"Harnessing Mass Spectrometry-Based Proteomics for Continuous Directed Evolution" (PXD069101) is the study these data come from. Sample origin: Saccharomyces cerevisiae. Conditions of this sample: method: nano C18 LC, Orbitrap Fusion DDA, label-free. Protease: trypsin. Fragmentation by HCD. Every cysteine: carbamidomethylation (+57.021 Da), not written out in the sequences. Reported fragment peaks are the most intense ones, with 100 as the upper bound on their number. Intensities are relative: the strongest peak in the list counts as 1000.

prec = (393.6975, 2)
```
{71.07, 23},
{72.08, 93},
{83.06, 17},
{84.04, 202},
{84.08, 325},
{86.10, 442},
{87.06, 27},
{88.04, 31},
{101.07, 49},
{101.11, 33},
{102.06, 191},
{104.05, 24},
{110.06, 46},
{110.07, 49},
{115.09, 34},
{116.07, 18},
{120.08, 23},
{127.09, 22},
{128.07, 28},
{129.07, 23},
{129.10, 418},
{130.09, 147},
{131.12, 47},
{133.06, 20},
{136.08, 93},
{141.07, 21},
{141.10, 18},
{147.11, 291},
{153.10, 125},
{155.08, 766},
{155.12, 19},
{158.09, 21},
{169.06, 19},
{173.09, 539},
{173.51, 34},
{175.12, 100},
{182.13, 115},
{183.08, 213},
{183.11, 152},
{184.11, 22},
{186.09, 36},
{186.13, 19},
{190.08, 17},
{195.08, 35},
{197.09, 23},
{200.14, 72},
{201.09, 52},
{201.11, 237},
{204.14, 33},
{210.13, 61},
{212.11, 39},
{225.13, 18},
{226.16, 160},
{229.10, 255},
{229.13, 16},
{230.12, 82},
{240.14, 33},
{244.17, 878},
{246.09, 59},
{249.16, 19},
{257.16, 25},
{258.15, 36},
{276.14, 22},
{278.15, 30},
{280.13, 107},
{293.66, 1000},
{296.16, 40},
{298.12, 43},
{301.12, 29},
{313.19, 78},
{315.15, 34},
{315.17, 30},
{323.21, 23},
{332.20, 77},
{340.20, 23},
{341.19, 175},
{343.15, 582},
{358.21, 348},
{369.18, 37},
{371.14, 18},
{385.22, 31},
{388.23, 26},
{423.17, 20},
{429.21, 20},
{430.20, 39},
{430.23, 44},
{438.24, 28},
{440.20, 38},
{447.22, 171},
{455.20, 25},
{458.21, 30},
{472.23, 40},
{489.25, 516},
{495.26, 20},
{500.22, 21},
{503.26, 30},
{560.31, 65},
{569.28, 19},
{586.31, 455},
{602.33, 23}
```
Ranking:
- EAPMNPK | 99%
Calculated mass: 785.3742 Da | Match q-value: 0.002 | From protein: Actin (ACT1, P60010) | Position in protein: 107-113 | Neutral mass: 785.380 Da
Fragment annotation: immonium E-H2O (84.04), immonium K-NH3 (84.08), immonium N (87.06), immonium K (101.11), a1 (102.06), immonium M (104.05), y1-H2O (129.10), y1-NH3 (130.09), y1 (147.11), a2 (173.09), b2-H2O (183.08), internal NP-CO (184.11), b2 (201.09), internal PM-CO (201.11), internal NP (212.11), y2-H2O (226.16), internal PM (229.10), y2 (244.17), internal MN (246.09), b3-H2O (280.13), y5^2+ (293.66), y3-H2O (340.20), y3-NH3 (341.19), internal PMN (343.15), y3 (358.21), internal PMNP (440.20), y4-NH3 (472.23), y4 (489.25), y5-NH3 (569.28), y5 (586.31)